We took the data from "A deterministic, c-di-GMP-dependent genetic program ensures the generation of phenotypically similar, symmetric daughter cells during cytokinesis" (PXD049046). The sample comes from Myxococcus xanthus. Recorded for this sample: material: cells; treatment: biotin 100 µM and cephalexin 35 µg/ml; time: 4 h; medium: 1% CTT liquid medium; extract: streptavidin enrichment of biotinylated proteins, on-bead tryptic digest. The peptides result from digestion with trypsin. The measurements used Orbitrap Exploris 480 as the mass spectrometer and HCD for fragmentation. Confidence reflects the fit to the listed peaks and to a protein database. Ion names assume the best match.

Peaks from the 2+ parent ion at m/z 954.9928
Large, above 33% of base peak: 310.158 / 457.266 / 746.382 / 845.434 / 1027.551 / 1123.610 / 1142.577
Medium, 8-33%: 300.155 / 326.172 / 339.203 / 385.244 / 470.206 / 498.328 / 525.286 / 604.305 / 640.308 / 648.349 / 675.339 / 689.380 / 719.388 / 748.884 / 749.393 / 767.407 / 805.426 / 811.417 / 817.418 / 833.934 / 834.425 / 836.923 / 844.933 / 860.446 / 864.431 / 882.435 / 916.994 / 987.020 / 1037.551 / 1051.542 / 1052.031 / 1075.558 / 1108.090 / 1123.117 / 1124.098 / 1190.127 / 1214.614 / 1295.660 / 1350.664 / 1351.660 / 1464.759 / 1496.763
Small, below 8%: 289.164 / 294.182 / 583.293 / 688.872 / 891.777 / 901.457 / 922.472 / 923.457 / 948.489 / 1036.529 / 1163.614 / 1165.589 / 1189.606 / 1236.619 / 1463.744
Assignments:
mz,ion
289.164,y2 +NR
604.305,y5 +SDL
675.339,y6 +A
746.382,y7 +A
817.418,y8 +A
1027.551,y10 +PL
1142.577,y11 +D
1496.763,y12 +K(bio)
748.884,y12 2+
805.426,y13 2+ +L
833.934,y14 2+ +G
300.155,b3 +ELG
767.407,b5 +LK(bio)
882.435,b6 +D
1163.614,b9 +PLA
749.393,b5-H2O
864.431,b6-H2O
1075.558,b8-NH3
326.172,internal-DPL
470.206,internal-K(bio)D
525.286,internal-GLK(bio)
583.293,internal-LK(bio)D
Assignment: ELGLK(bio)DPLAAASDLNR, fairly confident
Molecular formula: C82H137N23O27S
Theoretical neutral mass: 1907.9775 Da
Precursor error: -3.4 ppm
Bond coverage: 10 of 15
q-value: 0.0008
Neutral mass: 1907.971 Da
Stretches of unproven order: E1-L2, P7-L8, S12-L14, N15-R16